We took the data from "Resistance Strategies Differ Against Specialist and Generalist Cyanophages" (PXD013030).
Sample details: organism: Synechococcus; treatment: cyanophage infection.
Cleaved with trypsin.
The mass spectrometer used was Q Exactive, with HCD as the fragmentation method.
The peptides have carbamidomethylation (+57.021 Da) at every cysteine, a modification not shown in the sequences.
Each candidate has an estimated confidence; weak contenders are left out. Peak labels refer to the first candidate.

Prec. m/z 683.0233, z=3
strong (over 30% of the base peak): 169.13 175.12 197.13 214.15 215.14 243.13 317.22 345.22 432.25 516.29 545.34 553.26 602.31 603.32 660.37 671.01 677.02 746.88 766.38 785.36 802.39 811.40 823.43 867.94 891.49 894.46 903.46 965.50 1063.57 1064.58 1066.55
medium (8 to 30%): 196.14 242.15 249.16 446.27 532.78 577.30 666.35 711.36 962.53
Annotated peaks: 175.12 (y1 +R), 446.27 (y4 +AIS), 545.34 (y5 +V), 660.37 (y6 +D), 823.43 (y7 +Y), 894.46 (y8 +A), 965.50 (y9 +A), 1066.55 (y10 +T), 602.31 (y11++ +H), 711.36 (y13++ +FA), 746.88 (y14++ +A), 811.40 (y15++ +E), 867.94 (y16++ +L), 903.46 (y17++ +A), 242.15 (b2 +QL), 577.30 (b11++), 802.39 (y15-H2O++), 532.78 (b10-H2O++), 214.15 (a2), 677.02 (precursor-H2O+++), 215.14 (internal LE-CO), 243.13 (internal LE)
Proposed sequence: QLALEAFAHTAAYDVAISR (0.99)
Molecular formula: C92H143N25O28
Precursor mass error: -2.6 ppm
Backbone bonds with an ion: 14 of 18
Observed mass: 2046.048 Da
Order not fixed by the main ion series: Q1-L2, F7-A8, A16-S18